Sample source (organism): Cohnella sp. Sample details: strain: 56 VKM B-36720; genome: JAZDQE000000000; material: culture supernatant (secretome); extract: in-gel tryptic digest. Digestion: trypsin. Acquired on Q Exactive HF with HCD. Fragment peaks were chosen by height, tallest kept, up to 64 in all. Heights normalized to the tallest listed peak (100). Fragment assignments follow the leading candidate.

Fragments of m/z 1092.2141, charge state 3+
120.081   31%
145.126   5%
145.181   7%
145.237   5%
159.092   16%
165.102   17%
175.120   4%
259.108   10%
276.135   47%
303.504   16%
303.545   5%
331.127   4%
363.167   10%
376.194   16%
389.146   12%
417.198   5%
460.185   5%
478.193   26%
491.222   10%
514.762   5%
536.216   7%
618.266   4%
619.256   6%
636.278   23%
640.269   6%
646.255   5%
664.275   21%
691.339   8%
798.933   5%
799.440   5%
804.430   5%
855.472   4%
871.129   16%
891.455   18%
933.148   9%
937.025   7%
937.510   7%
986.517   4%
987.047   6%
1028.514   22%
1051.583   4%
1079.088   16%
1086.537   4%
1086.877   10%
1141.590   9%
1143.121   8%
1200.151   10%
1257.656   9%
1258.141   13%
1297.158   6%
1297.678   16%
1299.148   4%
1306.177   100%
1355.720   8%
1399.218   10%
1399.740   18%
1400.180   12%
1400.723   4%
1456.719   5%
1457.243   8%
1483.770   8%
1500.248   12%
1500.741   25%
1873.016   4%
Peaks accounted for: 175.120 = y1 | 376.194 = y3 | 491.222 = y4 | 691.339 = y6 | 804.430 = y7 | 891.455 = y8 | 1028.514 = y9 | 514.762 = y9^2 | 1141.590 = y10 | 1355.720 = y12 | 1483.770 = y13 | 798.933 = y14^2 | 855.472 = y15^2 | 1873.016 = y16 | 937.025 = y16^2 | 1079.088 = y19^2 | 1143.121 = y20^2 | 1200.151 = y21^2 | 1257.656 = y22^2 | 1306.177 = y23^2 | 1399.218 = y24^2 | 1456.719 = y25^2 | 1500.248 = y26^2 | 276.135 = b2 | 363.167 = b3 | 478.193 = b4 | 664.275 = b5 | 1297.158 = y23-18^2 | 1297.678 = y23-17^2 | 259.108 = b2-17 | 460.185 = b4-18 | 646.255 = b5-18 | 636.278 = a5 | 1086.537 = parent-17^3 | 331.127 = internal-QSD | 389.146 = internal-SDW | 640.269 = internal-PDNQGQ | 120.081 = immonium F | 159.092 = immonium W | 799.440 = y14^2 iso1 | 1086.877 = parent-17^3 iso1 | 1500.741 = y26^2 iso1
Possible peptides:
1. FQSDWPDNQGQVYLLQTLLHSITVDNSR (0.99)
Modified residues: none
Elemental formula: C145H220N40O47
Cleavages seen: 21 of 27
Observed mass: 3273.620 Da